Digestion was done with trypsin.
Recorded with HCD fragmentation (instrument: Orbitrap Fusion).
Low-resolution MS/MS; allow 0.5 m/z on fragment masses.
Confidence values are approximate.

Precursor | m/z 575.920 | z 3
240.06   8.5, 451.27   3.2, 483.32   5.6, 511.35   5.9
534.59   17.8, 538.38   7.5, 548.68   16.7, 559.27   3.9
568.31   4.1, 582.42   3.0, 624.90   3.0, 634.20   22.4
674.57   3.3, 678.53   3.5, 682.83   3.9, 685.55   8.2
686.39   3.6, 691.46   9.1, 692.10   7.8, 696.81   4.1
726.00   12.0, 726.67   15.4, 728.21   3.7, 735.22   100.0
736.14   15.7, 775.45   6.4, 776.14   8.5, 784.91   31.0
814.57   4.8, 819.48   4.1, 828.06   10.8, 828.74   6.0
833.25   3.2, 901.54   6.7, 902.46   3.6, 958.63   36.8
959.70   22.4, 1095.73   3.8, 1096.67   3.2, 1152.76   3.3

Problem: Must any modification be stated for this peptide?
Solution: No.

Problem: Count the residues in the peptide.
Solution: Residue count: 16.

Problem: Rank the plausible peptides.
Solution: ASVSDNGHGSEFSFER (0.99)

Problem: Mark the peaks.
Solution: 735.22 = y13²⁺ | 958.63 = y8 | 634.20 = y11²⁺ | 959.70 = y8 iso1 | 548.68 = y9²⁺ | 726.00 = y13-H2O²⁺ | 828.06 = y15²⁺ | 691.46 = y12²⁺ | 685.55 = y5 | 538.38 = y4 | 901.54 = y7 | 814.57 = y6 | 1095.73 = y9 | 902.46 = y7 iso1 | 686.39 = y5 iso1 | 1152.76 = y10 | 1096.67 = y9 iso1 | 624.90 = y11-H2O²⁺

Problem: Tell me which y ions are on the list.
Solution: y4, y5, y6, y7, y8, y9, y10, y11, y12, y13 and y15.

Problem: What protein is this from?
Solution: Vesicle-associated protein 1-1 (PVA11, Q8VZ95), residues 163 to 178; the same sequence is also encoded elsewhere (other genes: 1).

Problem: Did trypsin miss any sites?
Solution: None were missed.